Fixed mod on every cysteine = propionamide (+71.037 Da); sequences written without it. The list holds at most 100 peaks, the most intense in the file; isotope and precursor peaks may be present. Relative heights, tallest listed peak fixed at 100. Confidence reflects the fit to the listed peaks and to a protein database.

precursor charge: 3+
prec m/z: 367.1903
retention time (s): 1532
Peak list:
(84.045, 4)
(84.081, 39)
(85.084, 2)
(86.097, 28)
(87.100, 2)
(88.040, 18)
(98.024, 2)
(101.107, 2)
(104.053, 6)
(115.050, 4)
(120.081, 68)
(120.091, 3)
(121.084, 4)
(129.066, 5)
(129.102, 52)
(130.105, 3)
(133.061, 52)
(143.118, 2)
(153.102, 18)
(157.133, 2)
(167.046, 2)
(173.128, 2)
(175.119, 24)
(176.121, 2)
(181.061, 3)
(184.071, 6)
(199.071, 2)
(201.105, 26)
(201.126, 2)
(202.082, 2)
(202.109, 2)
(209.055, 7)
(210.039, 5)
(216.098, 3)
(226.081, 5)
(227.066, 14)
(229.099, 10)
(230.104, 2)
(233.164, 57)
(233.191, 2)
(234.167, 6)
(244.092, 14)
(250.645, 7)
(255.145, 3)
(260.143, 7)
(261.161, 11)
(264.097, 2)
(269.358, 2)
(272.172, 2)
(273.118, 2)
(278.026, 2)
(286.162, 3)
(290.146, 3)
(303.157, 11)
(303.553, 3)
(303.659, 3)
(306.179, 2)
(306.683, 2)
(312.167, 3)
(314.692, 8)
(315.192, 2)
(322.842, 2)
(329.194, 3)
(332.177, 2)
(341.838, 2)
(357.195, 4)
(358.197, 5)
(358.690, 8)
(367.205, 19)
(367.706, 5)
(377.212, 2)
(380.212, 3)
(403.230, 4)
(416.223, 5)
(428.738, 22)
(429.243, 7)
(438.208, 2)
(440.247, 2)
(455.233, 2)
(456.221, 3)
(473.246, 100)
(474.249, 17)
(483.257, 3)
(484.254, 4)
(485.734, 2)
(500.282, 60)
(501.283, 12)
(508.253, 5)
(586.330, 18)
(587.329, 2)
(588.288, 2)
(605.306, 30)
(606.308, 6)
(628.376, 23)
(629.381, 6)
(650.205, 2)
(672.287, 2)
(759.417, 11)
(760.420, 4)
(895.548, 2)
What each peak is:
ion	m/z
y_1 +R	175.12
y_2 +D	290.15
y_3 +L	403.23
y_4 +P	500.28
y_4++	250.65
y_5 +K	628.38
y_5++	314.69
y_6 +M	759.42
y_6++	380.21
y_7++ +P	428.74
y_7+++	286.16
b_2 +DQ	244.09
y_2-NH3	273.12
y_4-NH3	483.26
y_5-NH3++	306.18
y_8-NH3++	484.25
b_2-H2O	226.08
b_2-NH3	227.07
a_1	88.04
a_2	216.10
internal PMK	357.20
imm Q-NH3	84.05
imm K-NH3	84.08
imm L/I	86.10
imm K	101.11
imm M	104.05
imm K-NH3 isotope	85.08
imm L/I isotope	87.10
y_1 isotope	176.12
y_5-NH3++ isotope	306.68
y_5++ isotope	315.19
y_7++ isotope	429.24
y_4 isotope	501.28
y_5 isotope	629.38
y_6 isotope	760.42
Proposed peptide: DQPMKPLDR
ID confidence: 0.99
Mods: none
Error: -0.1 ppm
Matched intensity: 36%
Bonds covered: 7 of 8
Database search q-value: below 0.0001
Probable co-eluting peptide: FLGSGPR, charge 2, m/z 367.20; its peaks: b_2 261.16, y_2 272.17, y_3 329.19, y_4 416.22, y_5 473.25, y_6 586.33

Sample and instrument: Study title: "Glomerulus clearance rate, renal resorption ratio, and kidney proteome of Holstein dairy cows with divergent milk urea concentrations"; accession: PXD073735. This one is from Bos taurus. Recorded for this sample: strain: German Holstein; material: kidney cortex and medulla; medium: total mixed ration, 15% crude protein. Digestion enzyme: trypsin. MS instrument: Q Exactive HF.